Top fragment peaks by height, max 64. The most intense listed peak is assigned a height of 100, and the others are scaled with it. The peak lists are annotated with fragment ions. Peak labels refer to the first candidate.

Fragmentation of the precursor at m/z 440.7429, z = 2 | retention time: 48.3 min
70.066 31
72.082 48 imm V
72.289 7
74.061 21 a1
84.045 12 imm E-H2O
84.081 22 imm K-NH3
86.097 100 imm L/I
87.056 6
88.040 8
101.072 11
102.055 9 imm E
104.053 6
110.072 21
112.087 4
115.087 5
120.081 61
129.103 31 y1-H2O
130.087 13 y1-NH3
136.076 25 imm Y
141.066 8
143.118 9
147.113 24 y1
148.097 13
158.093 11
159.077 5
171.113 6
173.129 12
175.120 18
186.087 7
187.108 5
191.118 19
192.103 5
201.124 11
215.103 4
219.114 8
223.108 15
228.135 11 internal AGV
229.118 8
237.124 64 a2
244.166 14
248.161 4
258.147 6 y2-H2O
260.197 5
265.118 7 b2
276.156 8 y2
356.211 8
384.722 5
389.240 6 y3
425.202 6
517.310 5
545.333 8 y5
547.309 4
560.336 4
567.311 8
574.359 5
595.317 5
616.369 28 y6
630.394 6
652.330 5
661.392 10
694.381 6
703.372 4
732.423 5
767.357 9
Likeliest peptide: TYAGVIEK (confidence 99%)
PTMs: none | Formula: C40H65N9O13 | Calculated mass: 879.4702 Da | Precursor error: +1.2 ppm | Bond coverage: 5 of 7 | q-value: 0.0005 | Measured neutral mass: 879.471 Da | Order not shown by the fragments: T1-Y2, G4-V5

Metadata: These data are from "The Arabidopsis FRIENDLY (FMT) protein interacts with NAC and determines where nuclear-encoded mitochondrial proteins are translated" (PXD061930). Biological source: Arabidopsis thaliana. Sample details: material: seedlings; time: 8 days growth, 6 h biotin labelling; medium: liquid medium; extract: streptavidin-purified biotinylated proteins, on-bead trypsin digest. The digestion used trypsin. The peptides were measured on Q Exactive Plus.